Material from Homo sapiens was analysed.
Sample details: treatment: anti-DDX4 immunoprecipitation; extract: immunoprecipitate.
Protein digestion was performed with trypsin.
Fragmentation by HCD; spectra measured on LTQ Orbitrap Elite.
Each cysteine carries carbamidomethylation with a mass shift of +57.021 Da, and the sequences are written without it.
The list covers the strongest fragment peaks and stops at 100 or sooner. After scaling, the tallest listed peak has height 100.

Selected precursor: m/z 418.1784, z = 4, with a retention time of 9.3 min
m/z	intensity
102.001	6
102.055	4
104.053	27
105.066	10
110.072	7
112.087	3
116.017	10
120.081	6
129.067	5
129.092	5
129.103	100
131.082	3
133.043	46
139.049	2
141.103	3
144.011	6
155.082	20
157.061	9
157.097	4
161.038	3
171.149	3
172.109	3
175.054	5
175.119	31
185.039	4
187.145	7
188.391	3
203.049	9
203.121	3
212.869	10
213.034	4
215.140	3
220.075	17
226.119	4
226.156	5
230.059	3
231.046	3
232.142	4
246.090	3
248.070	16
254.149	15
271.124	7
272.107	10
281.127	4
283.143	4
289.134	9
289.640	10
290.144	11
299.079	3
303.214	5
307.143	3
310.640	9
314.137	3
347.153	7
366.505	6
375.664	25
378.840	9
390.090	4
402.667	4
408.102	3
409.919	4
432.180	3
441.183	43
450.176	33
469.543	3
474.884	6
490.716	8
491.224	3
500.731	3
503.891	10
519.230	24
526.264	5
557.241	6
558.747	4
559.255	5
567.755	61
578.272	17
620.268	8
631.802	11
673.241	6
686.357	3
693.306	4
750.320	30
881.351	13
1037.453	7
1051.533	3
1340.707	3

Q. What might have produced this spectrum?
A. {"CSCKPGVMGDKCDR": "99%"}

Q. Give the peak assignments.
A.
imm. M: 104.053
imm. R-NH3: 112.087
int(GV-CO): 129.103
a1: 133.043
int(PG): 155.082
int(GV): 157.097
y1: 175.119
a2: 220.075
int(KP): 226.156
b2-H2O: 230.059
b2: 248.070
int(PGV): 254.149
y4-NH3++: 281.127
int(CK): 289.134
y4++: 289.640
y2: 290.144
y5++: 347.153
y6++: 375.664
y10+++: 378.840
b3-H2O: 390.090
b3: 408.102
y7-H2O++: 432.180
y7++: 441.183
y3: 450.176
y12+++: 474.884
y8++: 490.716
y13+++: 503.891
y9++: 519.230
int(PGVMGD): 557.241
y10-H2O++: 558.747
y10++: 567.755
y4: 578.272
y11++: 631.802
b6-NH3: 673.241
y5: 693.306
y6: 750.320
y7: 881.351
y9: 1037.453

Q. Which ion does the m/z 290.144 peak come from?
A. The m/z 290.144 peak is y2, meaning the last 2 residues (DR), charge 1+.